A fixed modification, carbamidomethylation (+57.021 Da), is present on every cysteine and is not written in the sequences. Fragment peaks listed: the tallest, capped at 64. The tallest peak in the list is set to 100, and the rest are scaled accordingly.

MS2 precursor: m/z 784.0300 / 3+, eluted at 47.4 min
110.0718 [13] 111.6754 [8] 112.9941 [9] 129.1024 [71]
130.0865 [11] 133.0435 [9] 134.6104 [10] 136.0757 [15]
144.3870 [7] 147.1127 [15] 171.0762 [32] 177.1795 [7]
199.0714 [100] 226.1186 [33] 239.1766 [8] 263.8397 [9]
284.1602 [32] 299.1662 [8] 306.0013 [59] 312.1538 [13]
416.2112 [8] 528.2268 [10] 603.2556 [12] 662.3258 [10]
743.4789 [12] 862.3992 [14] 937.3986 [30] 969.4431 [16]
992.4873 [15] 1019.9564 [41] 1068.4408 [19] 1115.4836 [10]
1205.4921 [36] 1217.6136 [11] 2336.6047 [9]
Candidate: [Delta:H(2)C(2)]-DGLTDVYNKIHMGSCAENTAK, 0.35 / something else, 0.65
Neutral mass: 2349.068 Da
Annotation: 147.1127 y1 | 937.3986 y9 | 1068.4408 y10 | 1205.4921 y11 | 603.2556 y11 2+ | 862.3992 y15 2+ | 969.4431 y17 2+ | 1019.9564 y18 2+ | 199.0714 b2 | 312.1538 b3 | 528.2268 b5 | 129.1024 y1-H2O | 130.0865 y1-NH3 | 416.2112 y4-NH3 | 171.0762 a2 | 284.1602 a3 | 110.0718 imm(H) | 133.0435 imm(C(cam)) | 136.0757 imm(Y)

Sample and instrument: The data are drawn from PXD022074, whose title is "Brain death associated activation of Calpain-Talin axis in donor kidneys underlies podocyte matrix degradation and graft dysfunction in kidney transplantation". Sample organism: Homo sapiens. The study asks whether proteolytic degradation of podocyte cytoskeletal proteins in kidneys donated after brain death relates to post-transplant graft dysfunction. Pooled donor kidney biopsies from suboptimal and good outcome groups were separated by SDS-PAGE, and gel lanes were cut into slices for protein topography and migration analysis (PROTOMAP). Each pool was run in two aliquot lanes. Conditions of this sample: run type: fraction series; material: kidney cortex biopsy, pooled; fraction: gel slice 15. The protease used was trypsin. The instrument in this experiment was Q Exactive HF.